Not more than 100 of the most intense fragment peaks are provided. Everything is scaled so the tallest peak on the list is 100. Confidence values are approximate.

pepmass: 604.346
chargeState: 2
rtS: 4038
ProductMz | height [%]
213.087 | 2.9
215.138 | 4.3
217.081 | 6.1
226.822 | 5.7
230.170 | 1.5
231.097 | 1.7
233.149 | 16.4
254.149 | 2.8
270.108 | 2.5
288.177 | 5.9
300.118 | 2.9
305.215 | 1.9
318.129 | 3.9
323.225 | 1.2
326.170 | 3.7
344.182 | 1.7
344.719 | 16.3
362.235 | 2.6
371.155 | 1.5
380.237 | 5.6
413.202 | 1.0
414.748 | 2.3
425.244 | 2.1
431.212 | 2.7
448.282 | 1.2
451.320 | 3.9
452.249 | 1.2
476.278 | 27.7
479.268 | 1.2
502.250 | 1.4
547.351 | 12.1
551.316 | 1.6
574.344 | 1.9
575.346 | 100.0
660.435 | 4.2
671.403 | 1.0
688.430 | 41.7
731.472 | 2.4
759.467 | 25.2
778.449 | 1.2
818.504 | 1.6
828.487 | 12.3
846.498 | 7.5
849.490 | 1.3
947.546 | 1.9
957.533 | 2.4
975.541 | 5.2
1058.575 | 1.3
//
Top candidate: (tmtpro)-GNVLASETL (0.99)
Mods: a TMTpro tag on the N-terminus
Calculated mass: 1206.6781 Da
Explained intensity: 82%
Bonds covered: 7 of 8
Source protein: Uncharacterized protein (Bd2932, Q6MJ51)
Residues: 695-703
Neutral mass: 1206.677 Da
Explained peaks: 213.087 (int(ET-H2O)), 215.138 (y2-H2O), 217.081 (int(SE)), 231.097 (int(ET)), 233.149 (y2), 300.118 (int(SET-H2O)), 305.215 (whole tag), 318.129 (int(SET)), 344.182 (y3-H2O), 362.235 (b1), 431.212 (y4-H2O), 448.282 (a2), 476.278 (b2), 502.250 (y5-H2O), 547.351 (a3), 575.346 (b3), 660.435 (a4), 671.403 (b4-NH3), 688.430 (b4), 731.472 (a5), 759.467 (b5), 818.504 (a6), 828.487 (b6-H2O), 846.498 (b6), 947.546 (a7), 957.533 (b7-H2O), 975.541 (b7), 1058.575 (b8-H2O)

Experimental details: Enzyme: trypsin. Source instrument: Orbitrap Fusion Lumos.